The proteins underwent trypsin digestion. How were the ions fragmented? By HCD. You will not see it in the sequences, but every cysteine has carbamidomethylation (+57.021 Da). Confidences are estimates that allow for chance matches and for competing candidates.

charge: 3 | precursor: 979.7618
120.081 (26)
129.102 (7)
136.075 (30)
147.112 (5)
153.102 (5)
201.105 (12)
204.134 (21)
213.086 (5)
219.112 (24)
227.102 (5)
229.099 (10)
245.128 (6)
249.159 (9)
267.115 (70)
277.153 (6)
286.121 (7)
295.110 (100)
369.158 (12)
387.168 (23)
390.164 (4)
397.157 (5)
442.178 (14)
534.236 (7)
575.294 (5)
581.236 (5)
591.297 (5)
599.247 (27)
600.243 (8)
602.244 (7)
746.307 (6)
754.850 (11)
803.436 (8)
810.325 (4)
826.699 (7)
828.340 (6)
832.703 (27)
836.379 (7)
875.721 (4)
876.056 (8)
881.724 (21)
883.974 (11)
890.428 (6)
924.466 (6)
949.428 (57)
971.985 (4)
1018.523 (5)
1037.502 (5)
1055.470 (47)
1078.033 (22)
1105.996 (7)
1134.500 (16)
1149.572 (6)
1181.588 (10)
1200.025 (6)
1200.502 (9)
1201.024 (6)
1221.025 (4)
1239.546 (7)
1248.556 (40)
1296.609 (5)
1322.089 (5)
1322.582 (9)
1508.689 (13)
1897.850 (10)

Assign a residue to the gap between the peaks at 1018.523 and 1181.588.
The difference is 163.065, which corresponds to tyrosine (Y), residue mass 163.063.

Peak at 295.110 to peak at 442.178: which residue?
It works out to 147.068, which fits phenylalanine (F) (residue mass 147.068).

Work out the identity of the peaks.
147.112 [y1]; 204.134 [y2]; 803.436 [y8]; 1018.523 [y10]; 1181.588 [y11]; 591.297 [y11^2]; 1296.609 [y12]; 1508.689 [y14]; 754.850 [y14^2]; 836.379 [y15^2]; 1897.850 [y17]; 949.428 [y17^2]; 1055.470 [y19^2]; 1105.996 [y20^2]; 1134.500 [y21^2]; 1200.025 [y22^2]; 1248.556 [y23^2]; 832.703 [y23^3]; 1322.089 [y24^2]; 881.724 [y24^3]; 295.110 [b2]; 442.178 [b3]; 828.340 [b7]; 129.102 [y1-18]; 1239.546 [y23-18^2]; 810.325 [b7-18]; 267.115 [a2]; 201.105 [int PM-28]; 213.086 [int PD]; 227.102 [int PE]; 229.099 [int PM]; 245.128 [int FP]; 286.121 [int PMG]; 387.168 [int PMGT]; 390.164 [int PEY]; 599.247 [int PMGTPD]; 602.244 [int PDPEY]; 120.081 [Imm-F]; 136.075 [Imm-Y]; 1322.582 [y24^2 iso1]

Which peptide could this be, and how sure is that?
YMFPMGTPDPEYPDDYSQGGTRLDGK
Assignment confidence: very high, 99%